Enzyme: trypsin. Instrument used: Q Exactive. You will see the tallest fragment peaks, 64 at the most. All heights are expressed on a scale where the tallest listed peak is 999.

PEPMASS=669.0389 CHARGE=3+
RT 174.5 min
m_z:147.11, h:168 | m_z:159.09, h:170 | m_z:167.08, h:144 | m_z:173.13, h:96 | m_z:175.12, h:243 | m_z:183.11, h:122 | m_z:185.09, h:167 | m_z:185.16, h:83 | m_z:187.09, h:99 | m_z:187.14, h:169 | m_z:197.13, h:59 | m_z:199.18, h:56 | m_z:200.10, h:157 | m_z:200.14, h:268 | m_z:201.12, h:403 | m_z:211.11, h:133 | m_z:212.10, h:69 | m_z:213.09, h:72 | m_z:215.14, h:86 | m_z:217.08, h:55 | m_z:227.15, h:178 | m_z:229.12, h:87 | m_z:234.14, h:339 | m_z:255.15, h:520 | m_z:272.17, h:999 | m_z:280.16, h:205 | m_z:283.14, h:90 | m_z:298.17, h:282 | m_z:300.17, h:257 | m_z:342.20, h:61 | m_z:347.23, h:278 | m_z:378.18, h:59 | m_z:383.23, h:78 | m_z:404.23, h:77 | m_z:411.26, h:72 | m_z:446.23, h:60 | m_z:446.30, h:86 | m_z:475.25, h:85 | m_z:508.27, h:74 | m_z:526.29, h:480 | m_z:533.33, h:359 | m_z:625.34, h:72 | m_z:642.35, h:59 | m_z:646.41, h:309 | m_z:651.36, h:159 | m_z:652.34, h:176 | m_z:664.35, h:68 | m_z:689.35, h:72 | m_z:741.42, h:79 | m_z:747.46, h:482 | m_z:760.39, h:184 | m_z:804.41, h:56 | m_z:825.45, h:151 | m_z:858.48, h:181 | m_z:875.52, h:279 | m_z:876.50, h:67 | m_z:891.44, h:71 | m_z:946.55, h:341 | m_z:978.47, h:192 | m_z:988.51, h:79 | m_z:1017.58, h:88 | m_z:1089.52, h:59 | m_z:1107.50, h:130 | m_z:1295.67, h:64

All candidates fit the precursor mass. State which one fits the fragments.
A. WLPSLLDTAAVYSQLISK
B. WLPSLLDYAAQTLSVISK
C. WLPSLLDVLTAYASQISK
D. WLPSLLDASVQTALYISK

WLPSLLDYAAQTLSVISK, listed as B.

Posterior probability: 99%
Peak assignments: a2 272.17; y7 747.46; int. PSLLD 526.29; int. SL 201.12; y5 533.33; y9 946.55; y2 234.14; y6 646.41; int. LPS 298.17; y8 875.52; y3 347.23; b2 300.17; int. LPS-H2O 280.16; y8-NH3 858.48; imm(W) 159.09; y1 147.11; int. PS 185.09; int. AQ 200.10; b7 825.45; int. PS-H2O 167.08; int. SL-H2O 183.11; int. SL-CO 173.13; y10 1017.58; int. LD 229.12; y4-NH3^2+ 215.14; y4 446.30; b8 988.51; int. LPSL 411.26; y12 1295.67; int. LLD 342.20